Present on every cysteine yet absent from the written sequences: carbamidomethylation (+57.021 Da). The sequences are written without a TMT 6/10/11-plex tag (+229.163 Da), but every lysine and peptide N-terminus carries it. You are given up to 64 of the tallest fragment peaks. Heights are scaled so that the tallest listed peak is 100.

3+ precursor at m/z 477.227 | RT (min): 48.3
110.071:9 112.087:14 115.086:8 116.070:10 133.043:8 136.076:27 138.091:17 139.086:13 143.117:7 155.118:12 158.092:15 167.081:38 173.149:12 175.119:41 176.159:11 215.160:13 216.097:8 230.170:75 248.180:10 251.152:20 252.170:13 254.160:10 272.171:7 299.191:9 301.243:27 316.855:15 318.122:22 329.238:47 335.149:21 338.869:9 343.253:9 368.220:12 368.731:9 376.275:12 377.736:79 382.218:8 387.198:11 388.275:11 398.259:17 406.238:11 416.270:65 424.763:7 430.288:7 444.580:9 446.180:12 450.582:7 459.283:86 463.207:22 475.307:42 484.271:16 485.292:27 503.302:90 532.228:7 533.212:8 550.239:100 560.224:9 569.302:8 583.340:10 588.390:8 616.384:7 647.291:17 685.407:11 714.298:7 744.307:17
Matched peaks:
- 112.087: imm(R-NH3)
- 133.043: imm(C(cam))
- 158.092: y1-NH3
- 175.119: y1
- 216.097: int. SQ
- 230.170: whole tag
- 301.243: a1
- 318.122: y2-NH3
- 329.238: b1
- 335.149: y2
- 388.275: a2
- 398.259: b2-H2O
- 416.270: b2
- 446.180: y3-NH3
- 463.207: y3
- 475.307: a3
- 485.292: b3-H2O
- 503.302: b3
- 532.228: y4-H2O
- 533.212: y4-NH3
- 550.239: y4
- 588.390: a4
- 616.384: b4
- 647.291: y5
- 685.407: b5-H3PO4
Likeliest peptide: VSSLS[Phospho]PSQCR
Confidence in the match: confident, 99%
Calculated monoisotopic mass: 1428.6635 Da | Intensity explained: 55% | Backbone bonds with an ion: 9 of 9 | Source protein: Thrombospondin type-1 domain-containing protein 1 (THSD1, Q9NS62) | Residues: 787-796

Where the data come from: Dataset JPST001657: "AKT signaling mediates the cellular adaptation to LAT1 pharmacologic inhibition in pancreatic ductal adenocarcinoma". Origin (species): Homo sapiens. Protease for the digest: trypsin. Instrument = Q Exactive.